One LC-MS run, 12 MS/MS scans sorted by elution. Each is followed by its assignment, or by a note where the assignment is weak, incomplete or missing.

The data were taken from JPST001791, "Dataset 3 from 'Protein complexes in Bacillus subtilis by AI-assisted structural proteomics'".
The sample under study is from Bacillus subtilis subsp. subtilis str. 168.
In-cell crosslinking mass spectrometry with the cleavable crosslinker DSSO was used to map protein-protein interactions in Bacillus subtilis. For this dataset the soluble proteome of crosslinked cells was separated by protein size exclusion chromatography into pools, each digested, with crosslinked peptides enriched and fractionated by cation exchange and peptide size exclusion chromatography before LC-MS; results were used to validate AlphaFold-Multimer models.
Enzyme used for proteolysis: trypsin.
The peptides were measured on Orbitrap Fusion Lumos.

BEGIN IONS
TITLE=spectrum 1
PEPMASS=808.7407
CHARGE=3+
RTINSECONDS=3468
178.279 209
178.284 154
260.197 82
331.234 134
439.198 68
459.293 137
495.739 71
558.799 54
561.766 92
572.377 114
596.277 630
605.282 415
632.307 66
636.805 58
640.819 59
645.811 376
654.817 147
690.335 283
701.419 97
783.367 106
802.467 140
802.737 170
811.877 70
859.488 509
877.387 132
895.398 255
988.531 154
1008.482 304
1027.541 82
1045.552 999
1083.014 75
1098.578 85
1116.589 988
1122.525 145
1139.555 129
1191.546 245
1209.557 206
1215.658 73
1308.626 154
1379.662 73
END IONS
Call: RLM(ox)DEFSLNSVAGEGTEIQAIK (prob. 0.99)
Calculated mass: 2423.2002 Da; Mass error: +0.0 ppm; Protein match: Serine/threonine-protein kinase RsbT (rsbT, P42411); Order not fixed by the main ion series: R1-S7
Peak annotations:
mz,ion
260.20,y2
331.23,y3
459.29,y4
572.38,y5
701.42,y6
802.47,y7
859.49,y8
988.53,y9
1045.55,y10
1116.59,y11
558.80,y11^2+
1215.66,y12
895.40,b7
1008.48,b8
1122.53,b9
561.77,b9^2+
1209.56,b10
605.28,b10^2+
1308.63,b11
654.82,b11^2+
1379.66,b12
690.34,b12^2+
783.37,b14^2+
811.88,b15^2+
1083.01,b20^2+
1139.56,b21^2+
1027.54,y10-H2O
1098.58,y11-H2O
877.39,b7-H2O
439.20,b7-H2O^2+
495.74,b8-H2O^2+
1191.55,b10-H2O
596.28,b10-H2O^2+
645.81,b11-H2O^2+
802.74,precursor-H2O^3+

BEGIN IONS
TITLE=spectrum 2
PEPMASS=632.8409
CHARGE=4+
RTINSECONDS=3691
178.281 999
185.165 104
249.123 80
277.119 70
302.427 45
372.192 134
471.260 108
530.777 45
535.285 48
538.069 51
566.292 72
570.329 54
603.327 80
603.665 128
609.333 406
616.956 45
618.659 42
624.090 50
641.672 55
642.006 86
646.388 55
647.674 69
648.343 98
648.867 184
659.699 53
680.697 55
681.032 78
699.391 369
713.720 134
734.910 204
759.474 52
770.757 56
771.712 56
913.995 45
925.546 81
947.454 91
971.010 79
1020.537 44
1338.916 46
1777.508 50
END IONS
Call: EFIVVDPM(ox)LATGGSAVEAIHSLKK (prob. 0.90)
Calculated mass: 2527.3356 Da; Mass error: -0.4 ppm; Protein match: Uracil phosphoribosyltransferase (upp, P39149); Order not fixed by the main ion series: E1-F2, P7-M8, G12-V16, E17-K24
Peak annotations:
mz,ion
925.55,y8
648.87,y13^2+
699.39,y14^2+
734.91,y15^2+
609.33,y18^3+
971.01,y19^2+
647.67,y19^3+
1020.54,y20^2+
680.70,y20^3+
713.72,y21^3+
277.12,b2
947.45,b8
372.19,b3-H2O
471.26,b4-H2O
570.33,b5-H2O
249.12,a2
681.03,y20^3+ isotope

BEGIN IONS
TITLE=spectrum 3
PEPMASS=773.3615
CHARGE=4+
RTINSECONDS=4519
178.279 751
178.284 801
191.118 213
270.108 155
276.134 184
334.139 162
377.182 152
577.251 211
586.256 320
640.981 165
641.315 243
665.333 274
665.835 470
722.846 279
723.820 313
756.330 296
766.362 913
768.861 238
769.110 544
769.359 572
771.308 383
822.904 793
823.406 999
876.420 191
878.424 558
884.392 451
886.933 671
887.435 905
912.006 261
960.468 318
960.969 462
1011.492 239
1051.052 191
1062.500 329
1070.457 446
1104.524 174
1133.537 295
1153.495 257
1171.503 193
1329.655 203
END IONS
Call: DSGHC[+71.0371]SLLGETFQISDPVAWETFQSHK (prob. 0.90)
Protein match: Putative toxin YopC (yopC, O31935)
Peak annotations:
mz,ion
876.42,y7
1062.50,y8
1133.54,y9
1329.66,y11
665.33,y11^2+
722.85,y12^2+
766.36,y13^2+
822.90,y14^2+
886.93,y15^2+
960.47,y16^2+
771.31,b7
884.39,b8
1070.46,b10
1171.50,b11
586.26,b11^2+
723.82,b13^2+
878.42,y15-NH3^2+
1153.50,b11-H2O
577.25,b11-H2O^2+
768.86,precursor-H2O^4+
769.11,precursor-NH3^4+
276.13,internal FQ
377.18,internal TFQ
769.36,precursor-NH3^4+ isotope
823.41,y14^2+ isotope
887.44,y15^2+ isotope
960.97,y16^2+ isotope

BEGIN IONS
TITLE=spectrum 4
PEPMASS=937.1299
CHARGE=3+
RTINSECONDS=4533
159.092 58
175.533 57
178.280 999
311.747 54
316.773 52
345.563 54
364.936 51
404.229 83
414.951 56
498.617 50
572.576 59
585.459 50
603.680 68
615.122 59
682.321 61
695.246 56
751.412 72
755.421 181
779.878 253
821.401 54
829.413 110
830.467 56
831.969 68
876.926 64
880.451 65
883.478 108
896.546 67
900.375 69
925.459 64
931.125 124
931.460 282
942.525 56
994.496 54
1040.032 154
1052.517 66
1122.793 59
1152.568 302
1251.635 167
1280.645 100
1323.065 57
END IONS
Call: RLDLAWQTTETNEVGTNEFLSWAK (prob. 0.90)
Calculated mass: 2808.3719 Da; Mass error: -1.4 ppm; Protein match: Intracellular exo-alpha-(1->5)-L-arabinofuranosidase 1 (abfA, P94531); Order not fixed by the main ion series: R1-W6, T8-E13, G15-T16, F19-S21, W22-K24
Peak annotations:
mz,ion
404.23,y3
751.41,y6
880.45,y7
994.50,y8
1152.57,y10
1251.64,y11
755.42,b6
883.48,b7
779.88,b13^2+
829.41,b14^2+
931.13,precursor-H2O^3+
931.46,precursor-NH3^3+
159.09,immonium W

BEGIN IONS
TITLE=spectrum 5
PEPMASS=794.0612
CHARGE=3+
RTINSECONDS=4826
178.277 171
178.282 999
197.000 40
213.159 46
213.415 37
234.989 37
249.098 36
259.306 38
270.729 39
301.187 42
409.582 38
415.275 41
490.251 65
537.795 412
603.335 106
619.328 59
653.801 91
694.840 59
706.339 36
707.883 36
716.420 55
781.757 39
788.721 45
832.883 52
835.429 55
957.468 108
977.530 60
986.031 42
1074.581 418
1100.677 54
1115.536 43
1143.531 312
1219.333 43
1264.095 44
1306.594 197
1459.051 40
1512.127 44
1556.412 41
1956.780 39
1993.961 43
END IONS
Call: DITVHDLYGEYPNFIIDVEK (prob. 0.90)
Calculated mass: 2379.1634 Da; Mass error: -0.7 ppm; Protein match: Uncharacterized NAD(P)H oxidoreductase YrkL (yrkL, P54439); Order not fixed by the main ion series: D1-Y8, G9-E10, N13-F14, D17-K20
Peak annotations:
mz,ion
490.25,y4
603.34,y5
716.42,y6
977.53,y8
1074.58,y9
537.80,y9^2+
619.33,y10^2+
957.47,b8
1143.53,b10
1306.59,b11
653.80,b11^2+
832.88,b14^2+
1115.54,a10

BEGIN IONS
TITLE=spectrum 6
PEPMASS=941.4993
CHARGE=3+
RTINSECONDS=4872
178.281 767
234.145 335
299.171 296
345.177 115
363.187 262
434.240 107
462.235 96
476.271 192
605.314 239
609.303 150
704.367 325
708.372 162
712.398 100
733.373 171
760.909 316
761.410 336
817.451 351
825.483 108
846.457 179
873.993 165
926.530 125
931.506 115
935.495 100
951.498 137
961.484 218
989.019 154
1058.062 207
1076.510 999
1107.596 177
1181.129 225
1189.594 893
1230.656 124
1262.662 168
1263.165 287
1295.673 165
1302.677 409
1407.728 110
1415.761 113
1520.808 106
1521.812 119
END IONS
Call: IGQYFVTINKNELLLDDLQELESK (prob. 0.99)
Calculated mass: 2821.4749 Da; Mass error: +0.4 ppm; Protein match: Uncharacterized protein YydD (yydD, Q45598); Order not fixed by the main ion series: I1-Q3, T7-E12, S23-K24
Peak annotations:
mz,ion
234.15,y2
363.19,y3
476.27,y4
605.31,y5
733.37,y6
846.46,y7
961.48,y8
1076.51,y9
1189.59,y10
1302.68,y11
1415.76,y12
1058.06,y18^2+
1107.60,y19^2+
1181.13,y20^2+
1262.66,y21^2+
299.17,b3
462.24,b4
609.30,b5
708.37,b6
1407.73,b12
704.37,b12^2+
1520.81,b13
760.91,b13^2+
817.45,b14^2+
873.99,b15^2+
931.51,b16^2+
989.02,b17^2+
1230.66,b21^2+
345.18,y3-H2O
434.24,a4
935.50,precursor-H2O^3+
761.41,b13^2+ isotope
1263.17,y21^2+ isotope
1521.81,b13 isotope

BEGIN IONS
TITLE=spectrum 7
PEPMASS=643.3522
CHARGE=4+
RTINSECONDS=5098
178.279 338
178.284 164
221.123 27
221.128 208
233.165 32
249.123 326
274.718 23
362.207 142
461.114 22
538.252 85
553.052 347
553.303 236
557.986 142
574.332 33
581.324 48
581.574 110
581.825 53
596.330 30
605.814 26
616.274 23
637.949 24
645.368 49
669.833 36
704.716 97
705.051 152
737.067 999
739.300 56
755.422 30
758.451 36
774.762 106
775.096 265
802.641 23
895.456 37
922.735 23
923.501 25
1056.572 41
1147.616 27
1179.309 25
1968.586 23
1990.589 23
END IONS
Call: TFLPPLDDPFLKADELIAEAAKR (prob. 0.90)
Calculated mass: 2569.3792 Da; Mass error: +0.2 ppm; Protein match: 2',3'-cyclic-nucleotide 2'-phosphodiesterase (ymdB, O31775); Order not fixed by the main ion series: T1-F2, P5-D7, P9-L16, E19-R23
Peak annotations:
mz,ion
574.33,y5
645.37,y6
758.45,y7
557.99,y15^3+
596.33,y16^3+
1056.57,y19^2+
704.72,y19^3+
737.07,y20^3+
553.05,y20^4+
774.76,y21^3+
581.32,y21^4+
249.12,b2
362.21,b3
221.13,a2
538.25,internal PPLDD
553.30,y20^4+ isotope
581.57,y21^4+ isotope
581.83,y21^4+ 2nd isotope
705.05,y19^3+ isotope
775.10,y21^3+ isotope

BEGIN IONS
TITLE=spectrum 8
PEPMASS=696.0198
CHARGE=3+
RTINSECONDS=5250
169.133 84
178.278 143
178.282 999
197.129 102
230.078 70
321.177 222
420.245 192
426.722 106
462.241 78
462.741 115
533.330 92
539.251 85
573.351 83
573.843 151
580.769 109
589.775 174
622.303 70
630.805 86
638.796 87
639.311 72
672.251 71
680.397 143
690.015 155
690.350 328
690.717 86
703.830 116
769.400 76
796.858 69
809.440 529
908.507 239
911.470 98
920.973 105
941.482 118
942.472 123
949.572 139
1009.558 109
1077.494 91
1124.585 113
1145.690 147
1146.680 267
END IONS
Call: M(ox)VEIKDMVDTVEFLVSSK (prob. 0.50); alternatively MVEIKDM(ox)VDTVEFLVSSK (prob. 0.40)
The fragments leave the site open.
Protein match: Enoyl-[acyl-carrier-protein] reductase [NADPH] FabL (fabL, P71079)
Peak annotations (first sequence):
mz,ion
321.18,y3
420.25,y4
533.33,y5
680.40,y6
809.44,y7
908.51,y8
1009.56,y9
1124.59,y10
1077.49,b9
539.25,b9^2+
589.78,b10^2+
639.31,b11^2+
703.83,b12^2+
911.47,y16-H2O^2+
580.77,b10-H2O^2+
690.02,precursor-H2O^3+
690.35,precursor-NH3^3+

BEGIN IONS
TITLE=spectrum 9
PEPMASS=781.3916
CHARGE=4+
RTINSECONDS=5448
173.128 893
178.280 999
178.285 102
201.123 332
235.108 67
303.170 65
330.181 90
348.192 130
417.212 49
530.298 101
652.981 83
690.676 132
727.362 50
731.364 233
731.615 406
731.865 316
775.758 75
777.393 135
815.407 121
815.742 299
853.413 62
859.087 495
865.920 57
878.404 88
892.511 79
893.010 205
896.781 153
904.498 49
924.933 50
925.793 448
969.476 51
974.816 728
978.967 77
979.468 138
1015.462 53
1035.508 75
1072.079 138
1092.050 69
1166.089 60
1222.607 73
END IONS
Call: SIFSIMNFLLPERDILSMHC[+71.0371]SANVGEK (prob. 0.90)
Protein match: Phosphoenolpyruvate carboxykinase (ATP) (pckA, P54418)
Peak annotations:
mz,ion
878.40,y8
1015.46,y9
865.92,y15^2+
978.97,y17^2+
652.98,y17^3+
1035.51,y18^2+
690.68,y18^3+
1092.05,y19^2+
777.39,y20^3+
1222.61,y21^2+
815.41,y21^3+
859.09,y22^3+
896.78,y23^3+
925.79,y24^3+
974.82,y25^3+
731.36,y25^4+
201.12,b2
348.19,b3
330.18,b3-H2O
417.21,b4-H2O
530.30,b5-H2O
173.13,a2
235.11,internal FS
731.62,y25^4+ isotope
731.87,y25^4+ 2nd isotope
815.74,y21^3+ isotope
979.47,y17^2+ isotope

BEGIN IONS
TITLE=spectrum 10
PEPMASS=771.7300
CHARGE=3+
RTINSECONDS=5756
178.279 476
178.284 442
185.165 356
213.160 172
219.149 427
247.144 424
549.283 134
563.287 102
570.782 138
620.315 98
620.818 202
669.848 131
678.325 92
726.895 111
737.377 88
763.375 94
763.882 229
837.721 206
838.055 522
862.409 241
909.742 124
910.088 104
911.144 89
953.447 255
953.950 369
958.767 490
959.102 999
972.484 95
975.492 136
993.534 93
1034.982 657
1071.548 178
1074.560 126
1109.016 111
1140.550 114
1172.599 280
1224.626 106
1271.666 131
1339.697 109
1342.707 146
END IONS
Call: MQLQELHM(ox)LVVLAEELNMR (prob. 0.45); alternatively M(ox)QLQELHMLVVLAEELNMR (prob. 0.10)
The fragments leave the site open.
Peak annotations (first sequence):
mz,ion
862.41,y7
975.49,y8
1074.56,y9
1140.55,b9
570.78,b9^2+
620.32,b10^2+
669.85,b11^2+

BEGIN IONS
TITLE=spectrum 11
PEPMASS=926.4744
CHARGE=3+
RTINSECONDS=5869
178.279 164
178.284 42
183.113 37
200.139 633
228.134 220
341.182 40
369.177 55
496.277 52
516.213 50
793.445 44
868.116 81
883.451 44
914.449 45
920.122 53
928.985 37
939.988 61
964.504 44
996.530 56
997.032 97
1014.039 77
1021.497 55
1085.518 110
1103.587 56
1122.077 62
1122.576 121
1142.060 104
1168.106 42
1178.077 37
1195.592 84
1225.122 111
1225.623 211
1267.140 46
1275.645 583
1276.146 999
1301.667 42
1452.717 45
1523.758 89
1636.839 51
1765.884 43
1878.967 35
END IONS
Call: NITDENVLLEIAENTSLDLEEFKK (prob. 0.90)
Calculated mass: 2776.4018 Da; Mass error: -0.2 ppm; Protein match: ClpXP adapter protein SpxH (spxH, O31606); Order not fixed by the main ion series: N1-I2, D4-V7, E13-D18, L19-K24
Peak annotations:
mz,ion
793.45,y6
1452.72,y12
1523.76,y13
1636.84,y14
1765.88,y15
883.45,y15^2+
1878.97,y16
939.99,y16^2+
996.53,y17^2+
1225.12,y21^2+
1275.65,y22^2+
228.13,b2
1267.14,y22-NH3^2+
200.14,a2
997.03,y17^2+ isotope
1225.62,y21^2+ isotope
1276.15,y22^2+ isotope

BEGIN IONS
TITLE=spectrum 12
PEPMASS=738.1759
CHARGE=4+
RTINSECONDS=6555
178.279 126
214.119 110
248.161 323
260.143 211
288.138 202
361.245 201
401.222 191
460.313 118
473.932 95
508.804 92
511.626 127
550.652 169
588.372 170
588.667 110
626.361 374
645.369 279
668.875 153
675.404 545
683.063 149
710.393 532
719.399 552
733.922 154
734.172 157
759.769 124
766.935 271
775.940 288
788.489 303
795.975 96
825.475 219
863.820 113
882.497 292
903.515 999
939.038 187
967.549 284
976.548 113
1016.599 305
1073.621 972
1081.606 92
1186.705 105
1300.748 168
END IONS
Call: C[+71.0371]LLAGIRPEIAQTIVNLGIDLSQVITK (prob. 0.90)
Protein match: RsbT co-antagonist protein RsbRA (rsbRA, P42409)
Peak annotations:
mz,ion
248.16,y2
361.25,y3
460.31,y4
588.37,y5
675.40,y6
788.49,y7
903.52,y8
1016.60,y9
508.80,y9^2+
1073.62,y10
1186.71,y11
1300.75,y12
288.14,b2
401.22,b3
668.88,b12^2+
719.40,b13^2+
775.94,b14^2+
825.48,b15^2+
882.50,b16^2+
939.04,b17^2+
967.55,b18^2+
1081.61,b20^2+
710.39,b13-H2O^2+
766.94,b14-H2O^2+
260.14,a2
733.92,precursor-NH3^4+
214.12,internal VN
734.17,precursor-NH3^4+ isotope